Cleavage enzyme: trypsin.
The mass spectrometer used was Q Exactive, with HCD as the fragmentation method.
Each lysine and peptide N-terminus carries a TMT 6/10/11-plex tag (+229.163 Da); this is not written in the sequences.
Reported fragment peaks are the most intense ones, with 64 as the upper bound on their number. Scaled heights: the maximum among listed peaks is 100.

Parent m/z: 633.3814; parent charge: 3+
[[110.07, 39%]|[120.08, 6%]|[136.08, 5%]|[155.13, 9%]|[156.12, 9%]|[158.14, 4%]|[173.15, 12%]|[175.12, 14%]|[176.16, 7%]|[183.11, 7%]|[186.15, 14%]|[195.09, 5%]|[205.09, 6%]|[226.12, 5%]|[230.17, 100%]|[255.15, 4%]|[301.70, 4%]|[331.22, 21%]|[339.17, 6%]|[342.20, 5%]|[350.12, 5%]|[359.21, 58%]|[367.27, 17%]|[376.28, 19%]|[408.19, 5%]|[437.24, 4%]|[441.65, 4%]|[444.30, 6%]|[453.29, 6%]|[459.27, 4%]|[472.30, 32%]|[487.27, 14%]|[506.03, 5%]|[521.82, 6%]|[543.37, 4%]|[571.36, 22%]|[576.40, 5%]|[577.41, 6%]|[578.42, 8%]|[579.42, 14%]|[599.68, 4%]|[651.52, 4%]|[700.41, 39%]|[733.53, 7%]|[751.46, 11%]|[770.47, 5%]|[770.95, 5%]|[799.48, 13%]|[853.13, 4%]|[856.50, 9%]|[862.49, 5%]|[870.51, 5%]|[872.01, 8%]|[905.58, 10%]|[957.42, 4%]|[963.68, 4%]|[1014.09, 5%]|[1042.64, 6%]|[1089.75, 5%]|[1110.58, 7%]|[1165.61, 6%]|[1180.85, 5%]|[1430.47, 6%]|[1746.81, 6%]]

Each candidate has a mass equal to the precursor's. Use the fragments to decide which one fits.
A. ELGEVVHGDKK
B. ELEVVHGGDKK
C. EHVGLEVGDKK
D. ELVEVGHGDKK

ELVEVGHGDKK, listed as D. b and y ions that find a matching peak: 13 for A, 11 for B, 8 for C and 15 for D.

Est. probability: 99%
Labelled peaks: {"376.28": "y1", "733.53": "y2", "367.27": "y2(2+)", "905.58": "y4", "453.29": "y4(2+)", "1042.64": "y5", "521.82": "y5(2+)", "770.47": "y10(2+)", "359.21": "b1", "472.30": "b2", "571.36": "b3", "700.41": "b4", "799.48": "b5", "856.50": "b6", "1165.61": "b9", "331.22": "a1", "444.30": "a2", "543.37": "a3", "195.09": "int(GH)", "342.20": "int(LVE)", "110.07": "imm. H", "230.17": "tag ion"}